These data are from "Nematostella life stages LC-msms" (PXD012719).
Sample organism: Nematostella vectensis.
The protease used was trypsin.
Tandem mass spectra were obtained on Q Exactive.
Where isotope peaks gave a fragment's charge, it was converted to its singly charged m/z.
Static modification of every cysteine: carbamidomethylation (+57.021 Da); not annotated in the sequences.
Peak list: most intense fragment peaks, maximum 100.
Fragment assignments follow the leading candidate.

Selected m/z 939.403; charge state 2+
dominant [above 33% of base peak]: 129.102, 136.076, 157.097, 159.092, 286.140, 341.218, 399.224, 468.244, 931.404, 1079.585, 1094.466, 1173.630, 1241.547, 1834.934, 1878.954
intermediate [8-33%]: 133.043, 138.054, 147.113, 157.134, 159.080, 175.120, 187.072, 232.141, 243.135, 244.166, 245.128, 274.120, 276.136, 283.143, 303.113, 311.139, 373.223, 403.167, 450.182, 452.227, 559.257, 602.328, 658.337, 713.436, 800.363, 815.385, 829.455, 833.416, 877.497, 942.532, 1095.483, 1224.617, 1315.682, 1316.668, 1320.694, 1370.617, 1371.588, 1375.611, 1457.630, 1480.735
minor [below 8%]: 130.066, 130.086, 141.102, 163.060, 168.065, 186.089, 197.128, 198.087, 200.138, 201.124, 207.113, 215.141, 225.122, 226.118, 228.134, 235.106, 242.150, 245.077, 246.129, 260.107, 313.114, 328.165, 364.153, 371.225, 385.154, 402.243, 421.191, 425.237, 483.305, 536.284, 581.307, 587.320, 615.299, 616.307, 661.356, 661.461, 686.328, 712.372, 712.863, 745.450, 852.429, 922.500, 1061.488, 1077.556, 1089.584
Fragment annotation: 175.120 -> y(1) +R, 232.141 -> y(2) +G, 452.227 -> y(4) +GY, 615.299 -> y(5) +Y, 686.328 -> y(6) +A, 800.363 -> y(7) +N, 931.404 -> y(8) +M, 1094.466 -> y(9) +Y, 1241.547 -> y(10) +F, 1457.630 -> y(12) +SE, 235.106 -> b(2) +FS, 421.191 -> b(3) +W, 207.113 -> a(2), 364.153 -> int. SEF, 136.076 -> immonium Y, 159.092 -> immonium W
What it could be:
- FSWSEFYMNAYGYGR (0.99)
Elemental formula: C89H112N20O24S
Theoretical neutral mass: 1876.7879 Da
Matched intensity: 21%
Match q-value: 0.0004
Neutral mass: 1876.791 Da
Residues the ladder does not order: F1-S2, S4-E5, G12-Y13